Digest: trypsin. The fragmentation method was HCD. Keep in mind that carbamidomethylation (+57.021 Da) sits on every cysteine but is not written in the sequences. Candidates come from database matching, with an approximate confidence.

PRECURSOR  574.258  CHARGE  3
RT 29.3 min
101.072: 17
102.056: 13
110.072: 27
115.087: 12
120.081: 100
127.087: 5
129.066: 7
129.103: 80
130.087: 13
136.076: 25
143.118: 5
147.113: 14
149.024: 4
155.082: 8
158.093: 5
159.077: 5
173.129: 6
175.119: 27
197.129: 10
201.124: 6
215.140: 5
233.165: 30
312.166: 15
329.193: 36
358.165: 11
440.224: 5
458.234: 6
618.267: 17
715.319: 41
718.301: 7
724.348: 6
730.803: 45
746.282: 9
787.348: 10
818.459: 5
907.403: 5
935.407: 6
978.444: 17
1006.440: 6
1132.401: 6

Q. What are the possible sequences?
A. FLGERDCGAPCEPGR [very high, 99%]

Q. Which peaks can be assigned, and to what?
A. 101.072 GA-CO internal, 102.056 Imm-E, 120.081 Imm-F, 127.087 PG-CO internal, 129.066 GA internal, 155.082 PG internal, 158.093 y1-NH3+, 175.119 y1+, 233.165 a2+, 312.166 y3-NH3+, 329.193 y3+, 358.165 y6++, 440.224 y4-H2O+, 458.234 y4+, 618.267 y5+, 715.319 y6+, 730.803 y13++, 787.348 y14++, 935.407 b8+, 978.444 a9+, 1006.440 b9+

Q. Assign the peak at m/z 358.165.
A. The ion y6++ accounts for m/z 358.165: the last 6 residues (PCEPGR), charge 2+.

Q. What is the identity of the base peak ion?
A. m/z: 120.081 | Ion: Imm-F | Description: the immonium ion of phenylalanine

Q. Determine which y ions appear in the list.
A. y1, y3, y4, y5, y6, y13 and y14.

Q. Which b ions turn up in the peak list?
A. b8 and b9.